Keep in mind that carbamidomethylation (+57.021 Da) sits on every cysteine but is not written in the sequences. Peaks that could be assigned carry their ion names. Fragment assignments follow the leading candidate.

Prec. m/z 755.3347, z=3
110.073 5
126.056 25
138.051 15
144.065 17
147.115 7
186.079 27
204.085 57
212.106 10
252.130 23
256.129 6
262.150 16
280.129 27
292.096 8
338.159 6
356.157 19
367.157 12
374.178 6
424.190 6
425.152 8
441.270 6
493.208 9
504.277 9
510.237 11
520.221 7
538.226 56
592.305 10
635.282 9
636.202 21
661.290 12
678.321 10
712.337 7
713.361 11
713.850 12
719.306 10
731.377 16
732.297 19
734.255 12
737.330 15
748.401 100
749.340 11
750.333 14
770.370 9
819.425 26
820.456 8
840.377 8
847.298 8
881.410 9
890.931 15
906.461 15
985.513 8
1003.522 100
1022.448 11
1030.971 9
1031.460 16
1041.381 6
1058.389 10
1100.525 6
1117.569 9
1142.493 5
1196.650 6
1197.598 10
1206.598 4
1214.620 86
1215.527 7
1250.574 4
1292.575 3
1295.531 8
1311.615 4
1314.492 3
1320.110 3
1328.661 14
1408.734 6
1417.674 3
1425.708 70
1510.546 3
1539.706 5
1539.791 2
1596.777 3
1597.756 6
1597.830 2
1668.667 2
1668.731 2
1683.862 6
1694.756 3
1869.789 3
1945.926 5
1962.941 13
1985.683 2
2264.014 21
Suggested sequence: not identified

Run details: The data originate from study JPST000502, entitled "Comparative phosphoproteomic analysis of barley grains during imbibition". Experimental condition: organism: Hordeum vulgare; strain: Golden Promise; material: embryo; extract: phosphopeptide enrichment (HAMMOC, titania). Enzyme: trypsin. Recorded on TripleTOF 5600.